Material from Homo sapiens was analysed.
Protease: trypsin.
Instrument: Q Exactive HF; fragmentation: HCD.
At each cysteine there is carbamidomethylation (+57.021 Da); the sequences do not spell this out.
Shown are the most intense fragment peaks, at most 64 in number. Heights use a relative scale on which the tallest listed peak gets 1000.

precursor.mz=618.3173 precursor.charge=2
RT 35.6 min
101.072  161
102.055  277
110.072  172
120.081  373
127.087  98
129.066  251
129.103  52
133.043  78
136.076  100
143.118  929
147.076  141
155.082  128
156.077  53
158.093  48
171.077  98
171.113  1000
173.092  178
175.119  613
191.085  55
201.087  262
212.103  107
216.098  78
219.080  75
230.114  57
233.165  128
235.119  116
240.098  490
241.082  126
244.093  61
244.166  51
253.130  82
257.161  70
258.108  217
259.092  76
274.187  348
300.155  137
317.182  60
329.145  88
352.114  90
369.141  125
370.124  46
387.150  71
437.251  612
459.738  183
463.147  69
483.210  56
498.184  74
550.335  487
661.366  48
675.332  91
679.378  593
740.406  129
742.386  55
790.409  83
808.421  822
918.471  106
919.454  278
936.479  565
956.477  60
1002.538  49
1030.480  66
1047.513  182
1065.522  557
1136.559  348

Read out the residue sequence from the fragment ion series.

The 2+ precursor ion, m/z 618.3173, has neutral mass 1234.620 Da.

y-ion ladder, read starting at the C-terminus, from H2O plus a proton (19.018):
y1 175.119: +156.101 = R
y2 274.187: +99.068 = V
y3 437.251: +163.064 = Y
y4 550.335: +113.084 = L/I
y5 679.378: +129.043 = E
y6 808.421: +129.043 = E
y7 936.479: +128.058 = Q
y8 1065.522: +129.043 = E
y9 1136.559: +71.037 = A
MH+ exceeds the last y ion by 99.07, corresponding to V

b series, N-terminal residue first, counted from a proton (1.007):
b2 171.113: +170.106 = possibly A + V, or G + L/I (order not shown)
b3 300.155: +129.042 = E

The matched peptide is VAEQEELYVR, calculated mass 1234.619 Da. Telling L from I takes more than these masses.

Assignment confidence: 0.99
Labelled peaks:
| m/z | ion |
|---|---|
| 171.113 | b2+ |
| 143.118 | a2+ |
| 808.421 | y6+ |
| 175.119 | y1+ |
| 437.251 | y3+ |
| 679.378 | y5+ |
| 936.479 | y7+ |
| 1065.522 | y8+ |
| 240.098 | int(EQ-H2O) |
| 550.335 | y4+ |
| 1136.559 | y9+ |
| 274.187 | y2+ |
| 919.454 | y7-NH3+ |
| 102.055 | imm(E) |
| 201.087 | int(AE) |
| 258.108 | int(EQ) |
| 459.738 | y7-H2O++ |
| 1047.513 | y8-H2O+ |
| 173.092 | int(AE-CO) |
| 101.072 | imm(Q) |
| 300.155 | b3+ |
| 241.082 | int(EE-H2O) |
| 369.141 | int(EQE-H2O) |
| 918.471 | y7-H2O+ |
| 136.076 | imm(Y) |
| 329.145 | int(AEQ) |
| 790.409 | y6-H2O+ |
| 259.092 | int(EE) |
| 387.150 | int(EQE) |
| 257.161 | y2-NH3+ |
| 230.114 | int(EQ-CO) |
| 158.093 | y1-NH3+ |
| 661.366 | y5-H2O+ |